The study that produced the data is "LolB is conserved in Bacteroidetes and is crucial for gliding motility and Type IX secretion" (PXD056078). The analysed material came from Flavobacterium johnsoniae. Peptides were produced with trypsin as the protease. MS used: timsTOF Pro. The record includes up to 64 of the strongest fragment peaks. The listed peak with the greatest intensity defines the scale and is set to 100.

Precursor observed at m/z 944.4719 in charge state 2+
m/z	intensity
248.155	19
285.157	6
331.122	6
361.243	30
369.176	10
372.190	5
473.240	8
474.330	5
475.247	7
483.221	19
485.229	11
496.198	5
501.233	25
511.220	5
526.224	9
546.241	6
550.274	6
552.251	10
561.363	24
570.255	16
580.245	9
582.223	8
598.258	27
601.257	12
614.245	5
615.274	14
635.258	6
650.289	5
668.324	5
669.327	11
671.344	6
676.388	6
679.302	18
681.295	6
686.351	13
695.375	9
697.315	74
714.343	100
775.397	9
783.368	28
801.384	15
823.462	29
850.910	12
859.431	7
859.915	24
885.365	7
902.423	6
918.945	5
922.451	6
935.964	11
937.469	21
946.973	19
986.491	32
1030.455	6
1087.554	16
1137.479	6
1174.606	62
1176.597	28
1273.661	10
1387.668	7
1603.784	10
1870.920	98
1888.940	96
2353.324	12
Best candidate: GINSENVSTYFDSIITK [0.99]
Mods: none
Calculated mass: 1886.9262 Da
Precursor mass error: +1.6 ppm
Share of listed intensity explained: 49%
Cleavages seen: 13 of 16
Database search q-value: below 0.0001
Order taken from the database: G1-I2, I15-K17
Annotation:
b3: 285.16
y3: 361.24
b4: 372.19
a5: 473.24
y4: 474.33
b5-H2O: 483.22
b5: 501.23
y5: 561.36
b6-NH3: 598.26
b6: 615.27
y6: 676.39
a7: 686.35
b7-NH3: 697.32
b7: 714.34
b8-H2O: 783.37
b8: 801.38
y7: 823.46
y15-NH3++: 850.91
y15++: 859.43
b9: 902.42
prec-NH3++: 935.96
y9: 1087.55
y10: 1174.61
y11: 1273.66
y14: 1603.78